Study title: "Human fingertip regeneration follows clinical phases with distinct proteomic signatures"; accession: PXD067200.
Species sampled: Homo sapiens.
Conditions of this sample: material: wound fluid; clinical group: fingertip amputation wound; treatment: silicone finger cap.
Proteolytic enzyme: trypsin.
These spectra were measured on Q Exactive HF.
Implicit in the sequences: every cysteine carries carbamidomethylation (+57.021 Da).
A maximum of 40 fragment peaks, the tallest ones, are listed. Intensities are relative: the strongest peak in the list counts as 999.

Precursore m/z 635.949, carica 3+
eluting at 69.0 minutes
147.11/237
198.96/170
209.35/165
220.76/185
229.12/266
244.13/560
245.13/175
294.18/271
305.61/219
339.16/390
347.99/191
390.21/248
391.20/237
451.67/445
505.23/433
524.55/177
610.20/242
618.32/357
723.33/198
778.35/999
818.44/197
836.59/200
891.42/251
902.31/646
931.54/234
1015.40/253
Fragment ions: 229.12 (int LD); 305.61 (b5++); 390.21 (y3); 451.67 (b7++); 505.23 (y4); 618.32 (y5); 778.35 (y6); 891.42 (y7); 902.31 (b7); 1015.40 (b8)
Interpretation: ADRDQYELLCLDNTR with an aluminium ion in place of three protons (+23.958 Da) (unlocalised) 0.90
Precursor neutral mass: 1904.825 Da